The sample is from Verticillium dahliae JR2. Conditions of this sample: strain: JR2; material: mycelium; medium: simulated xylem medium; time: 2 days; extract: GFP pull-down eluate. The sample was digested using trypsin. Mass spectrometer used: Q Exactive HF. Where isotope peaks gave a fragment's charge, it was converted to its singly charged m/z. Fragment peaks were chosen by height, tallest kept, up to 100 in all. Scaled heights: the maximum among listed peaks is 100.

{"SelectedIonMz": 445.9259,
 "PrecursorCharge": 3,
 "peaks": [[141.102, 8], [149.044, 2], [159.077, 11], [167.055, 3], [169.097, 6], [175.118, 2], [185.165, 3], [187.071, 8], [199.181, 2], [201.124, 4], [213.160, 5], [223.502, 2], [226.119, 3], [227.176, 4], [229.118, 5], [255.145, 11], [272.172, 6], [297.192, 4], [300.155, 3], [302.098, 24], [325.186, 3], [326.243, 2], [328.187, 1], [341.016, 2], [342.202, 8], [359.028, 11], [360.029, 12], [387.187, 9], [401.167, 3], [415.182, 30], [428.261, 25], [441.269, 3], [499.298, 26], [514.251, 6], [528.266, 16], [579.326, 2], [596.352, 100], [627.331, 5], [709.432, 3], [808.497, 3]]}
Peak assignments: 596.352 (y6), 415.182 (b4), 499.298 (y5), 428.261 (y4), 302.098 (b3), 528.266 (b5), 159.077 (a2), 255.145 (y2-NH3), 387.187 (a4), 141.102 (internal PA-CO), 187.071 (b2), 342.202 (internal DII), 169.097 (internal PA), 272.172 (y2), 627.331 (b6), 229.118 (internal DI), 213.160 (internal IV), 201.124 (internal DI-CO), 227.176 (internal II), 226.119 (internal PAG), 325.186 (internal PAGV), 185.165 (internal IV-CO), 300.155 (internal ADI), 709.432 (y7), 808.497 (y8), 441.269 (internal DIIV), 199.181 (internal II-CO), 175.118 (y1), 326.243 (internal IIV), 579.326 (y6-NH3)
Best hit: DADIIVIPAGVPR
ID confidence: secure
Modified residues: none
Molecular formula: C60H102N16O18
Calculated monoisotopic mass: 1334.7558 Da
Error: +0.1 ppm
Matched intensity: 88%
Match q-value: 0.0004
Measured neutral mass: 1334.756 Da